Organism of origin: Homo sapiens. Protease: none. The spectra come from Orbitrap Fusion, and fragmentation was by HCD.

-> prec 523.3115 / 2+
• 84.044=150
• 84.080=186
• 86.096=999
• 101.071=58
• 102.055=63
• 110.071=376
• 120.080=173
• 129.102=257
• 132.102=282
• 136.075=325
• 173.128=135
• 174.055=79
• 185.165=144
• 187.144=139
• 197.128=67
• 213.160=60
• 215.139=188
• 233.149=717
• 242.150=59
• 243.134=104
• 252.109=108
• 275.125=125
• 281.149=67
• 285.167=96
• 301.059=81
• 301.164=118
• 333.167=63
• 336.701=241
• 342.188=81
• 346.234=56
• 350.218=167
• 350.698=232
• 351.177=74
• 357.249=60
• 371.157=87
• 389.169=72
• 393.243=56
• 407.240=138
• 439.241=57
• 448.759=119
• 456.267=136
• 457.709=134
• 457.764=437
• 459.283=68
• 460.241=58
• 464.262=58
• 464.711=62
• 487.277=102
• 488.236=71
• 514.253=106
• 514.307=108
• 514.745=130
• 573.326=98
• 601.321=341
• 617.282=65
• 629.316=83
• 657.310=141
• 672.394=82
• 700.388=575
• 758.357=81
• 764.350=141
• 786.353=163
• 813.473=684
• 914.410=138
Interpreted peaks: 86.096 imm(L/I) | 233.149 y2 | 813.473 b7 | 700.388 b6 | 457.764 b8(2+) | 110.071 imm(H) | 601.321 b5 | 132.102 y1 | 350.698 b6(2+) | 215.139 y2-18 | 350.218 b3 | 185.165 a2 | 407.240 b7(2+) | 275.125 int(HH) | 448.759 b8-18(2+) | 301.164 b5(2+) | 514.307 p-18(2+) | 252.109 int(HN) | 487.277 b4 | 573.326 a5 | 672.394 a6 | 342.188 b6-17(2+) | 351.177 int(HNV) | 389.169 int(HHN) | 488.236 int(HHNV) | 459.283 a4 | 213.160 b2 | 464.262 int(HNVI) | 346.234 y3
Matches:
1) VLHHNVITL | near certain
Theoretical neutral mass: 1044.6080 Da | Error: +0.4 ppm